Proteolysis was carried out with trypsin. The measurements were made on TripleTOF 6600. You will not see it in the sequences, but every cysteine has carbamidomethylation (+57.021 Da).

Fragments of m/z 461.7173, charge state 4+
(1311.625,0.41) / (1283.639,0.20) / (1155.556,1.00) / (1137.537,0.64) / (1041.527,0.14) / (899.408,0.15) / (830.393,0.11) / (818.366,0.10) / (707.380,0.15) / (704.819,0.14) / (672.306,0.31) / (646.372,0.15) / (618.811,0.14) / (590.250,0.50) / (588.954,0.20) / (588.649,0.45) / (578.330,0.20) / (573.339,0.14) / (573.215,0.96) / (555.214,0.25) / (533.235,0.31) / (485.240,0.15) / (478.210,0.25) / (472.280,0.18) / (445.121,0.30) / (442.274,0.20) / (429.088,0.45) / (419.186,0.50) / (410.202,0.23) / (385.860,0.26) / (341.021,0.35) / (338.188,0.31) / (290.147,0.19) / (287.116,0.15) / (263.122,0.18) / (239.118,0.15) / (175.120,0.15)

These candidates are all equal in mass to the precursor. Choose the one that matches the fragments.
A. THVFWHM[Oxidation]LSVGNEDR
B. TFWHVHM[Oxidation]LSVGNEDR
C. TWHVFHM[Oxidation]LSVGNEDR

Answer: A (THVFWHM[Oxidation]LSVGNEDR).

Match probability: 0.98
Annotated peaks: y1+ 175.120; y2+ 290.147; y3+ 419.186; y4+ 533.235; y5+ 590.250; b2+ 239.118; b3+ 338.188; b4+ 485.240; b7++ 478.210; b9+ 1155.556; b9+++ 385.860; b11+ 1311.625; y5-NH3+ 573.215; y5-NH3++ 287.116; y6-NH3+ 672.306; b9-H2O+ 1137.537; b10-H2O++ 618.811; b12-NH3++ 704.819; a11+ 1283.639